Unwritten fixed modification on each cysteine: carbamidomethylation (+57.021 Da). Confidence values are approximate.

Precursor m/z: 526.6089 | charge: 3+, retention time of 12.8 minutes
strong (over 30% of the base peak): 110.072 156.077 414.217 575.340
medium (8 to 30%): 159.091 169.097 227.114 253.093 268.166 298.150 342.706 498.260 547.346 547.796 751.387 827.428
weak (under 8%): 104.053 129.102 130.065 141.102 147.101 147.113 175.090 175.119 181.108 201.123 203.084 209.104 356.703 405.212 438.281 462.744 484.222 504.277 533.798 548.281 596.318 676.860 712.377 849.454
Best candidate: RPIAHHDPAVWAAH [99%]
PTMs: none; Calculated mass: 1576.8011 Da; Matched intensity: 83%; Cleavages seen: 10 of 13; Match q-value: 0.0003; Source protein: Flagellar associated protein (CHLRE_14g614850v5, A0A2K3CXH6); Residues: 1727-1740; Species: Chlamydomonas reinhardtii; Observed mass: 1576.805 Da; Specificity: one end was not made by the enzyme; Order not shown by the fragments: R1-A4
Ions assigned: 110.072 is imm. H, 141.102 is PA-CO internal, 156.077 is y1, 159.091 is imm. W, 169.097 is PA internal, 175.119 is b3-H2O 2+, 209.104 is y2-H2O, 227.114 is y2, 253.093 is HD internal, 268.166 is PAV internal, 298.150 is y3, 356.703 is b6 2+, 405.212 is b7-H2O 2+, 414.217 is b7 2+, 438.281 is b4, 462.744 is b8 2+, 498.260 is b9 2+, 547.346 is a5, 547.796 is b10 2+, 575.340 is b5, 596.318 is PAVWAA internal, 751.387 is y7, 827.428 is b7

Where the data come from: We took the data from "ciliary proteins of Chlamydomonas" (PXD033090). Derived from Chlamydomonas reinhardtii. Experimental condition: strain: 21gr (CC-1690, mt+); genotype: wild type; material: cilia. The proteins underwent trypsin digestion. The peptide ions were fragmented by HCD; the mass spectrometer was Q Exactive HF.